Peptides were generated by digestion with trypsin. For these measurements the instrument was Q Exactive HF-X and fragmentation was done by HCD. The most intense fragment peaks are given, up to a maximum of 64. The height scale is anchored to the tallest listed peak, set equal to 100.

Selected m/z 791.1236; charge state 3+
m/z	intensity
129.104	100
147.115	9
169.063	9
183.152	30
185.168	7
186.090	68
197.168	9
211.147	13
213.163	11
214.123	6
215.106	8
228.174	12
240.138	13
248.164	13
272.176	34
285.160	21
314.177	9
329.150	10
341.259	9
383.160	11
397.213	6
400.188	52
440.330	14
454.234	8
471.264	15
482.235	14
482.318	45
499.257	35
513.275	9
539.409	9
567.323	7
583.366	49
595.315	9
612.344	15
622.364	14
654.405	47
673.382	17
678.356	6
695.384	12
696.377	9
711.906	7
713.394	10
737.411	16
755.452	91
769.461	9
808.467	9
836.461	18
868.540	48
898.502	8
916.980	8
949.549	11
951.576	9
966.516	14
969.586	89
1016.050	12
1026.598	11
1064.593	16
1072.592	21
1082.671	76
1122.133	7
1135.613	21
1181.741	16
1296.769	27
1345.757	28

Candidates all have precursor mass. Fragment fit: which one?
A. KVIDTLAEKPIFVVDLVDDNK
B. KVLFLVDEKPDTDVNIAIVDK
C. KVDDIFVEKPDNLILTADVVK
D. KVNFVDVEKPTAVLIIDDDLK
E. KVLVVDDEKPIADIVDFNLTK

Option E. Matched b and y ions stand at 6 for A, 6 for B, 4 for C, 4 for D and 19 for E.

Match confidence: 0.99
Marked peaks:
mz,ion
147.12,y1+
248.16,y2+
622.36,y5+
836.46,y7+
949.55,y8+
1135.61,y10+
1345.76,y12+
673.38,y12++
916.98,y16++
966.52,y17++
1016.05,y18++
1072.59,y19++
1122.13,y20++
228.17,b2+
341.26,b3+
440.33,b4+
769.46,b7+
898.50,b8+
1026.60,b9+
711.91,b13++
129.10,y1-H2O+
211.15,b2-NH3+
314.18,int VVD
397.21,int PIAD
Likely interfering peptide: ANVDVLTLTATPIPR, charge 2, m/z 790.97; its peaks: b2+ 186.09, y2+ 272.18, b3+ 285.16, b4+ 400.19, y4+ 482.32, b5+ 499.26, y5+ 583.37, b6+ 612.34, y6+ 654.41, b7+ 713.39, y7+ 755.45, y8+ 868.54, y9+ 969.59, y10+ 1082.67, y11+ 1181.74, y12+ 1296.77